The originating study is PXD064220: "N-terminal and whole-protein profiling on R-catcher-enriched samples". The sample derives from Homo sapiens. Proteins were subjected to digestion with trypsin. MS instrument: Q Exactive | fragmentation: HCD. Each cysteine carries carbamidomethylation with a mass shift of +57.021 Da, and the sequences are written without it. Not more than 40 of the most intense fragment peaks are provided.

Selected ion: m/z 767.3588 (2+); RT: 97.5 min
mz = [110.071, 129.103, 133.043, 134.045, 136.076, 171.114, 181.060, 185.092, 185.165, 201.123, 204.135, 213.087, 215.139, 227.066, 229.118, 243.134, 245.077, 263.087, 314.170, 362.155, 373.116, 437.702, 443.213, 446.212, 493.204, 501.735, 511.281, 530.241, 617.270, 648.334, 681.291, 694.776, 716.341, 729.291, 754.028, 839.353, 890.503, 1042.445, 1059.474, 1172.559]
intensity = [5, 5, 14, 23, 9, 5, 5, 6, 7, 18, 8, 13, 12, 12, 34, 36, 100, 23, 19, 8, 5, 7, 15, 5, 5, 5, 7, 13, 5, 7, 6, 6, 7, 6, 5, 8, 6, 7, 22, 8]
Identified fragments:
134.045 y1 +D
263.087 y2 +E
362.155 y3 +V
243.134 b2 +LE
314.170 b3 +A
443.213 b4 +E
1059.474 b10
1172.559 b11 +L
245.077 y2-H2O
1042.445 b10-NH3
215.139 a2
171.114 internal-LG
201.123 internal-VE-CO
229.118 internal-VE
Possible sequences:
1) LEAELGNM(ox)QGLVED (secure, 99%)
Calculated monoisotopic mass: 1532.7028 Da
Error: +0.1 ppm
Matched intensity: 64%
Cleavages seen: 7 of 13
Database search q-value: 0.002
From protein: Keratin, type II cytoskeletal 8 (KRT8, P05787)
Protein's organism: Homo sapiens
Neutral mass: 1532.703 Da
Peptide ends: one end was not made by the enzyme
Residues whose order the peaks leave open: L1-E2, L5-G10